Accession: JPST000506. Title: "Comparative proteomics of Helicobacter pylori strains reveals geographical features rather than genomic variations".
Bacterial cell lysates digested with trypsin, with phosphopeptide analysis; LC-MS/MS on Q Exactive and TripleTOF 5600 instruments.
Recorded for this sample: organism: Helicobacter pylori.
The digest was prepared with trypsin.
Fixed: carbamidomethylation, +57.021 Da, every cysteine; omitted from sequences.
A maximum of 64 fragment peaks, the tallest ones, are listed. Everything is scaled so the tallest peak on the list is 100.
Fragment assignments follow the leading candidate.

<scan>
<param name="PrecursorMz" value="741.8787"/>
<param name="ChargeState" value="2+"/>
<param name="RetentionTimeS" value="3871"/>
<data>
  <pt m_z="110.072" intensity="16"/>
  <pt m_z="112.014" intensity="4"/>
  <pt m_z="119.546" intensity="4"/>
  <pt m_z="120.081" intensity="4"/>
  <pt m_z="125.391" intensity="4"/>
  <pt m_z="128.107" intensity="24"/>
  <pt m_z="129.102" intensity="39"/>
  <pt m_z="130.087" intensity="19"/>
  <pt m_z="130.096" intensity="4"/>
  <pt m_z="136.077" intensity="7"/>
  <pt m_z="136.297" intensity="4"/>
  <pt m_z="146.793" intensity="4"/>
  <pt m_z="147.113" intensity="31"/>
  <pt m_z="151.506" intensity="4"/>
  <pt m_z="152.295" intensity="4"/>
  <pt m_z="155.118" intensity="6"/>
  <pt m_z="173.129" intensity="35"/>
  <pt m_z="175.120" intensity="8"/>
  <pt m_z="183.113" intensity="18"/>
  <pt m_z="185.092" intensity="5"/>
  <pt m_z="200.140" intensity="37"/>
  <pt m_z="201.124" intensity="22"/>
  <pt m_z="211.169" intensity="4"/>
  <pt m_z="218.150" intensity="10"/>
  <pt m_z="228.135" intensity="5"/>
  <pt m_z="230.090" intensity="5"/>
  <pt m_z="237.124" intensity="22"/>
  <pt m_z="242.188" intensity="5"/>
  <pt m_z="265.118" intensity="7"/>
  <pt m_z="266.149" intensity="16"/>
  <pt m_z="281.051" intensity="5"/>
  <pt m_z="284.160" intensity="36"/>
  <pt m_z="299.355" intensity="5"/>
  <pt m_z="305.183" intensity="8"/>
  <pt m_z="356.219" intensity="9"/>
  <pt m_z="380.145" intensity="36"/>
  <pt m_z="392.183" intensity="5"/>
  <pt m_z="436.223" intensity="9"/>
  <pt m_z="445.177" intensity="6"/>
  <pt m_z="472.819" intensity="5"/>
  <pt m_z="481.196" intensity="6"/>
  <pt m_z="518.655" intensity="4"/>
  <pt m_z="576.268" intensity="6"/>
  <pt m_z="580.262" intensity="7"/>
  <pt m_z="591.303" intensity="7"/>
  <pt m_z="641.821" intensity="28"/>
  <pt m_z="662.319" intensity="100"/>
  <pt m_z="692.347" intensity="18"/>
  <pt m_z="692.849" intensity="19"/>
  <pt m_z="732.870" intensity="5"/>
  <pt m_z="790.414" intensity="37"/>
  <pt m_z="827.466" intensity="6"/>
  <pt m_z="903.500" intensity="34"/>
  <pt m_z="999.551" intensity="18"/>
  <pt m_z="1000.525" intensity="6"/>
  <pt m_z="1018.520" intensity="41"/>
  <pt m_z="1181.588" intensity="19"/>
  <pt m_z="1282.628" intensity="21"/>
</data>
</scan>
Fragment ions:
m/z 129.10: y(1)-H2O
m/z 130.09: y(1)-NH3
m/z 136.08: imm Y
m/z 147.11: y(1)
m/z 173.13: a(2)
m/z 183.11: b(2)-H2O
m/z 200.14: y(2)-H2O
m/z 201.12: b(2)
m/z 218.15: y(2)
m/z 237.12: TY-CO internal
m/z 242.19: LK internal
m/z 265.12: TY internal
m/z 284.16: b(3)-H2O
m/z 305.18: y(3)
m/z 380.15: TYD internal
m/z 392.18: YDL internal
m/z 436.22: y(4)
m/z 445.18: PEMS internal
m/z 481.20: TTYD internal
m/z 580.26: b(5)
m/z 591.30: y(10)²⁺
m/z 641.82: y(11)²⁺
m/z 662.32: y(6)
m/z 692.35: y(12)²⁺
m/z 692.85: y(12)²⁺ isotope
m/z 732.87: prec-H2O²⁺
m/z 790.41: y(7)
m/z 903.50: y(8)
m/z 1018.52: y(9)
m/z 1181.59: y(10)
m/z 1282.63: y(11)
Assignment: VTTYDLKPEMSAK
Conf.: 99%
Chemical formula: C65H107N15O22S
Monoisotopic mass: 1481.7436 Da
Mass error: -0.5 ppm
Backbone bonds with an ion: 11 of 12
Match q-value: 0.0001
Observed mass: 1481.743 Da
Residues whose order the peaks leave open: P8-E9